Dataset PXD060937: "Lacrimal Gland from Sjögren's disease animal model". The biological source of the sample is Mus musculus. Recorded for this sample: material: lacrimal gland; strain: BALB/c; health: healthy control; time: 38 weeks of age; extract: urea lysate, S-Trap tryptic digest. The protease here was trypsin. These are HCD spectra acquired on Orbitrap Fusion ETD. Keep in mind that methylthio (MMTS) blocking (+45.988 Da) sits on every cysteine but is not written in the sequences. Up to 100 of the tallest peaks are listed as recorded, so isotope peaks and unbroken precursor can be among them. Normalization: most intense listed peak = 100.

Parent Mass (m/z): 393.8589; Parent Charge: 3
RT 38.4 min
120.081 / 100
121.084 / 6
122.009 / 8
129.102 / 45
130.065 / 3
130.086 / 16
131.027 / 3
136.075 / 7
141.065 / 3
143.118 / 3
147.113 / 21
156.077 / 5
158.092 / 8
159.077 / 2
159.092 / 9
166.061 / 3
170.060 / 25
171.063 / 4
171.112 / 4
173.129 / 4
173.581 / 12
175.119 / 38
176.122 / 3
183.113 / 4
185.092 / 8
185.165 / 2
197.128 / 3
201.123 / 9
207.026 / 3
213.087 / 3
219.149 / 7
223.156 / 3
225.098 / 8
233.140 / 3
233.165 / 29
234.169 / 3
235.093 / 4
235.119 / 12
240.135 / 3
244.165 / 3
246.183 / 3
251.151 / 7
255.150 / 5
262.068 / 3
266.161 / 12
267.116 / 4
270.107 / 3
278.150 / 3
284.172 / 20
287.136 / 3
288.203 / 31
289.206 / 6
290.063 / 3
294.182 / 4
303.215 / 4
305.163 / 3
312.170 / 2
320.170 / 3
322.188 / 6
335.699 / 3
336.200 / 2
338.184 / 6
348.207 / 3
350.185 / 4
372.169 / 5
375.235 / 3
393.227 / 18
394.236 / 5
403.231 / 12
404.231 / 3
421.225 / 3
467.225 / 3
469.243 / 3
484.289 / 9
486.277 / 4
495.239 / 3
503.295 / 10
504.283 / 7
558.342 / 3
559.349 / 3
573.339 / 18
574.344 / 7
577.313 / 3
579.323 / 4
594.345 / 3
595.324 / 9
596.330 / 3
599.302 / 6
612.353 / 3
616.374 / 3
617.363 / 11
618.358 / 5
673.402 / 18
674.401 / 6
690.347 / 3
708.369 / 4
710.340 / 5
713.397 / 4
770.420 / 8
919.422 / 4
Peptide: FICGTQSIHK
Estimated probability: 0.99
Modifications: only the fixed ones
Precursor mass error: -2.3 ppm
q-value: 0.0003
Measured neutral mass: 1178.555 Da
Stretches of unproven order: F1-I2, S7-I8
Marked peaks: 120.081 [immonium F] | 121.084 [immonium F M+1] | 129.102 [y1-H2O] | 130.086 [y1-NH3] | 147.113 [y1] | 233.165 [a2] | 234.169 [a2 M+1] | 266.161 [y2-H2O] | 284.172 [y2] | 287.136 [internal GTQ] | 320.170 [internal SIH-H2O] | 338.184 [internal SIH] | 484.289 [y4] | 594.345 [y5-H2O] | 595.324 [y5-NH3] | 596.330 [y5-NH3 M+1] | 612.353 [y5] | 713.397 [y6] | 770.420 [y7] | 919.422 [y8]